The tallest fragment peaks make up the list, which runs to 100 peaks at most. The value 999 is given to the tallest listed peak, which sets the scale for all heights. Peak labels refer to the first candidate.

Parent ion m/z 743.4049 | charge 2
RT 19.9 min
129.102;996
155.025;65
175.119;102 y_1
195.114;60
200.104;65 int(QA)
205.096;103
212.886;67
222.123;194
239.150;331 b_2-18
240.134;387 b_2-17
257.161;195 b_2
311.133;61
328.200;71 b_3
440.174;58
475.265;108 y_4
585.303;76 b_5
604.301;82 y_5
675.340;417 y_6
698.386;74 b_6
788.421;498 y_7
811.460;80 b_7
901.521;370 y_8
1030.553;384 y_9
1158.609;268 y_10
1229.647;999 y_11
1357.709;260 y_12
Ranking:
  KQAQEILAEQATR (0.99)
PTMs: none | Molecular formula: C62H108N20O22 | Calculated monoisotopic mass: 1484.7947 Da | Matched intensity: 75% | Bonds covered: 10 of 12 | Protein: 30S ribosomal protein S2 (rpsB, A0ACD4B1K3) | Residues: 74-86 | Precursor neutral mass: 1484.795 Da | Residues the ladder does not order: Q10-T12

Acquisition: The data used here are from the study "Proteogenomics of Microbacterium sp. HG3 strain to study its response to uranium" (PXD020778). The sample was sourced from Microbacterium sp. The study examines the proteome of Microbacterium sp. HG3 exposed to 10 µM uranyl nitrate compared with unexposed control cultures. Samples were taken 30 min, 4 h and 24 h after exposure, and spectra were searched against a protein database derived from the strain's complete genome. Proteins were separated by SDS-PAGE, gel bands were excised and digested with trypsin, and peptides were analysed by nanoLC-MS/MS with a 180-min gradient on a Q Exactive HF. Conditions of this sample: strain: HG3. Protein cleavage by trypsin. The data come from Q Exactive HF.